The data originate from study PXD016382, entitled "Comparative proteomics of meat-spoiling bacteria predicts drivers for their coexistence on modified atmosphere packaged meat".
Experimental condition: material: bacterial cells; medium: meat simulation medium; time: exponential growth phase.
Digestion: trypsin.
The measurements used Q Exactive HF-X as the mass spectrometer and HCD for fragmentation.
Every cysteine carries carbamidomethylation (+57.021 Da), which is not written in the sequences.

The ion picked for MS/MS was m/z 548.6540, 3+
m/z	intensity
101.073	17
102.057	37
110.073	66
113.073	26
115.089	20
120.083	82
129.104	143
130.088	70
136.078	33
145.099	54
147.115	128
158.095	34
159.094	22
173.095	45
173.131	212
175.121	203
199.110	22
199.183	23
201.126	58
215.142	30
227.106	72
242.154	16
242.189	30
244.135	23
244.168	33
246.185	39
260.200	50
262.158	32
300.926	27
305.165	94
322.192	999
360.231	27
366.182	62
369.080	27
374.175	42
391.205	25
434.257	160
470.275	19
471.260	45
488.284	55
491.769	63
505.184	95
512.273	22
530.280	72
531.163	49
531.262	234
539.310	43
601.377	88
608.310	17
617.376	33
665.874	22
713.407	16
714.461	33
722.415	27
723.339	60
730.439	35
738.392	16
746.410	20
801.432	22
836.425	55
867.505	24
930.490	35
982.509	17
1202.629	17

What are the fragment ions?
y1 at 147.115 | y2 at 246.185 | y3 at 360.231 | y4 at 488.284 | y5 at 601.377 | y6 at 714.461 | y10 at 1202.629 | y11++ at 665.874 | y12++ at 722.415 | b2 at 201.126 | b8 at 930.490 | y1-H2O at 129.104 | y1-NH3 at 130.088 | y4-NH3 at 471.260 | y12-H2O++ at 713.407 | a2 at 173.131 | Imm-Q at 101.073 | Imm-E at 102.057

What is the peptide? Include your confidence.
{"SLIKTEEELIQNVK": 0.99}

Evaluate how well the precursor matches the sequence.
We calculate m/z 548.6453, so the error is +15.8 ppm.

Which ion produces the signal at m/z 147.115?
At m/z 147.115 the ion is y1, which denotes the last residue (K), charge 1+.

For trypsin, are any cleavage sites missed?
missed=1; after K4.